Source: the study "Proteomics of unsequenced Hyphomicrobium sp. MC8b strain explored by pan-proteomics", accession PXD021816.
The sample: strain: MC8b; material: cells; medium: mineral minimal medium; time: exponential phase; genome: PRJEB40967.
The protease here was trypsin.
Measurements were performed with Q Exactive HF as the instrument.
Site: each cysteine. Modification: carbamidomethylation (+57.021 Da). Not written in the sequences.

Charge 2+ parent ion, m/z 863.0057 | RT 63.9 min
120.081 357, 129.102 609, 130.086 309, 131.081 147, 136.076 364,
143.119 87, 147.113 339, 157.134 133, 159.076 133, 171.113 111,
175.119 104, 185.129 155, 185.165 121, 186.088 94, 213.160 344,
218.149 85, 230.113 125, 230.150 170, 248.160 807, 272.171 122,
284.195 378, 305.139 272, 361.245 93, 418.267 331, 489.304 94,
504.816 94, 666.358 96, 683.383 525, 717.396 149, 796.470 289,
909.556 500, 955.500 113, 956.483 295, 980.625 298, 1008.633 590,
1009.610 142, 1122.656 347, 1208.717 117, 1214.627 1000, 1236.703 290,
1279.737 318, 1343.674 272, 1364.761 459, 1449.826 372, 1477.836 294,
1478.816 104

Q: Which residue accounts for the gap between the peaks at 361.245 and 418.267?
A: Delta = 57.022; match: glycine (G) (residue mass 57.021).

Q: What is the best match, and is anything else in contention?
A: ALGGRLDILVNNAGLTK
ID confidence: 0.99
Lower-ranked matches: nothing close

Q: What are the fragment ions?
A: y1-H2O 129.102 | y1-NH3 130.086 | int. LG-CO 143.119 | y1 147.113 | a2 157.134 | int. LG 171.113 | b2 185.129 | int. LV-CO 185.165 | int. NA 186.088 | int. LV 213.160 | y2-H2O 230.150 | y2 248.160 | y3 361.245 | y4 418.267 | y5 489.304 | b10^2+ 504.816 | b7-NH3 666.358 | b7 683.383 | y7 717.396 | b8 796.470 | b9 909.556 | a10 980.625 | b10 1008.633 | b11 1122.656 | a12 1208.717 | b12 1236.703 | b14 1364.761 | b15 1477.836

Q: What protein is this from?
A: 3-oxoacyl-[acyl-carrier-protein] reductase (SAMN04488557_3991, A0A1I7NWK5, Hyphomicrobium facile), residues 77 to 93.

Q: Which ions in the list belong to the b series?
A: b2, b7, b8, b9, b10, b11, b12, b14 and b15.

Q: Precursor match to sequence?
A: From the calculated m/z, 863.0045, an error of +1.4 ppm follows.

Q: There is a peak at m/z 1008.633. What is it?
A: m/z 1008.633 is identified as b10, representing the first 10 residues (ALGGRLDILV), charge 1+.